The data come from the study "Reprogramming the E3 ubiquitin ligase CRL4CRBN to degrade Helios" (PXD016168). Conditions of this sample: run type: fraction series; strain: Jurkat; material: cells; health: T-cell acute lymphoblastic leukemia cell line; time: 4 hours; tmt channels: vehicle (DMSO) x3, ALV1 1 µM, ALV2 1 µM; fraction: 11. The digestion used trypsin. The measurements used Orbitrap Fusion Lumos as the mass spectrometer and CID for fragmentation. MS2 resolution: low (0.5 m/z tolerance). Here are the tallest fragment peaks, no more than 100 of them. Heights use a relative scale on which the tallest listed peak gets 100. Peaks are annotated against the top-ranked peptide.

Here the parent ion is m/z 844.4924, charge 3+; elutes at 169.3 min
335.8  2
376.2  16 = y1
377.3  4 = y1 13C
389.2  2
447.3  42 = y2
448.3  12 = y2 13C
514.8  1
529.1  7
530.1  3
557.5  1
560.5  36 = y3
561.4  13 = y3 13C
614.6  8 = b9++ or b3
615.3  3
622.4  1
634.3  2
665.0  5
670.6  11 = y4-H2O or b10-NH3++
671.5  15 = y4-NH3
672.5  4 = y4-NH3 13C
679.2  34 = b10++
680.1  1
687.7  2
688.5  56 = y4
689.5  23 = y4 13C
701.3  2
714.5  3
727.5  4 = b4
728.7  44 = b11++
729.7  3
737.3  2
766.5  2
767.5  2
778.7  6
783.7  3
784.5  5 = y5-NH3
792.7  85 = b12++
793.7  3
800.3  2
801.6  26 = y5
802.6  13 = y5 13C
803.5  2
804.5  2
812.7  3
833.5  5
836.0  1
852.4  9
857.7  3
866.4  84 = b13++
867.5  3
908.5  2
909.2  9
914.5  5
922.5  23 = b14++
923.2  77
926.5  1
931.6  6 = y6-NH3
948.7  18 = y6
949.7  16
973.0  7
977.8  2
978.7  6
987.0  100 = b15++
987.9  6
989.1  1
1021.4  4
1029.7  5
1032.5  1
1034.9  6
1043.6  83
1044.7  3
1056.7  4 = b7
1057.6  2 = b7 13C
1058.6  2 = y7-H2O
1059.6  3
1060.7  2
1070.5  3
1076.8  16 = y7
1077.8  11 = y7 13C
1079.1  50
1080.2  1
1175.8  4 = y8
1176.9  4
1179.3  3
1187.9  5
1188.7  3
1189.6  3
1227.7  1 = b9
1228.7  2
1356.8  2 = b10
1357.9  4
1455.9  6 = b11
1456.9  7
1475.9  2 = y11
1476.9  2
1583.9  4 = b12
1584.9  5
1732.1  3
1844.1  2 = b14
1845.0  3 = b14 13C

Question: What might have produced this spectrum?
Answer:
1. (tmt)-RVEILSEGNEVQFIQLAK(tmt): 99%